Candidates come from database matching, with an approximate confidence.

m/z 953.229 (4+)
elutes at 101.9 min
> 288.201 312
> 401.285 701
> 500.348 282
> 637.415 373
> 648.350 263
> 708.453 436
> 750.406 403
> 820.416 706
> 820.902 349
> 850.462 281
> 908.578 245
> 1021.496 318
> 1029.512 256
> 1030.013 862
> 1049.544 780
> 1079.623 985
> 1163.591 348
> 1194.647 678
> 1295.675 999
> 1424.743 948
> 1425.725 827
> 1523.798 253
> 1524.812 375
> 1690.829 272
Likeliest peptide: VMLNALHAAQNSQNFIYNGAEVETDGNSLAHVILR (90%)
Molecular formula: C165H261N49O53S
Monoisotopic mass: 3808.8955 Da
Matched intensity: 75%
Backbone bonds with an ion: 16 of 34
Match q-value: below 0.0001
From protein: Phospho-2-dehydro-3-deoxyheptonate aldolase (IGS65_009270, A0AAX1K274)
Protein positions: 190-224
Protein's organism: Streptococcus mutans
Residues whose order the peaks leave open: V1-A8, A9-Q10, S12-F15, Y17-E21, G26-N27, S28-L29, L34-R35
Marked peaks: y12 = 1295.675, y10 = 1079.623, y13 = 1424.743, b10 = 1049.544, b15^2 = 820.416, y3 = 401.285, y11 = 1194.647, y6 = 708.453, y14 M+1 = 1524.812, y5 = 637.415, b11 = 1163.591, y2 = 288.201, y4 = 500.348, b8 = 850.462, y12^2 = 648.350, y19^2 = 1029.512, y14 = 1523.798, y8 = 908.578

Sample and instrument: Species: Streptococcus mutans serotype C. Experimental condition: material: cytoplasmic membrane; medium: Terleckyj defined medium; genotype: sfp deletion. The digestion used trypsin. The experiment used Q Exactive HF as its mass spectrometer.